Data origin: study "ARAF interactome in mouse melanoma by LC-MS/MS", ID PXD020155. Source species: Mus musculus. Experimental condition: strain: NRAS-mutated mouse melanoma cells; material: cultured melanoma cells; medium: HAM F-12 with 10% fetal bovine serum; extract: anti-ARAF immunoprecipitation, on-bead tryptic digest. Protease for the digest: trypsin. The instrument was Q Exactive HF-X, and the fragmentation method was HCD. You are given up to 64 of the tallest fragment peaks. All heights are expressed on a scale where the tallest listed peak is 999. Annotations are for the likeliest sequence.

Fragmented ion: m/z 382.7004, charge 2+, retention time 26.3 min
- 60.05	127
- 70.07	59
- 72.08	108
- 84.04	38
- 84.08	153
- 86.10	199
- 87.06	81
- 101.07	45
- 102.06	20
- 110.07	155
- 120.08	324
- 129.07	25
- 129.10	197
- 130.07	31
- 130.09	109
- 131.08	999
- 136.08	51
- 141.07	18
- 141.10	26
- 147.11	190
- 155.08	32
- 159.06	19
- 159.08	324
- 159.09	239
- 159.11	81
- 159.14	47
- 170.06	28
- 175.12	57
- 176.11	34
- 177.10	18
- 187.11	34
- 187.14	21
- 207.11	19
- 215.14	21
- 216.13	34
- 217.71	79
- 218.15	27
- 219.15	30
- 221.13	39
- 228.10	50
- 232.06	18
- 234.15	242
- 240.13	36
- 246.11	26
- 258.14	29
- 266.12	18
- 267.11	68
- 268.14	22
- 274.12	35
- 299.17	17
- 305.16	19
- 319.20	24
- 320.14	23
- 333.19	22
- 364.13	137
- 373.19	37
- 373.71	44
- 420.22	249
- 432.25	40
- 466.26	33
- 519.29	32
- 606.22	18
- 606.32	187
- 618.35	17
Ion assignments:
| m/z | ion |
|---|---|
| 131.08 | a2 |
| 159.08 | b2 |
| 420.22 | y3 |
| 234.15 | y2 |
| 159.09 | Imm-W |
| 129.10 | y1-H2O |
| 147.11 | y1 |
| 606.32 | y5 |
| 84.08 | Imm-K-NH3 |
| 60.05 | a1 |
| 130.09 | y1-NH3 |
| 72.08 | Imm-V |
| 159.11 | int(SV-CO) |
| 228.10 | b3-H2O |
| 373.19 | int(SVW) |
| 240.13 | int(ASV-H2O) |
| 274.12 | int(WS) |
| 187.11 | int(SV) |
| 216.13 | y2-H2O |
| 519.29 | y4 |
| 258.14 | int(ASV) |
| 246.11 | b3 |
| 141.07 | b2-H2O |
Candidate sequences: {"SASVWSK": 0.99}
Mods: none
Monoisotopic mass: 763.3865 Da
Share of listed intensity explained: 63%
Bonds covered: 5 of 6
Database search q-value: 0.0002
Protein match: Trinucleotide repeat-containing gene 6B protein (Tnrc6b, Q8BKI2)
Observed mass: 763.386 Da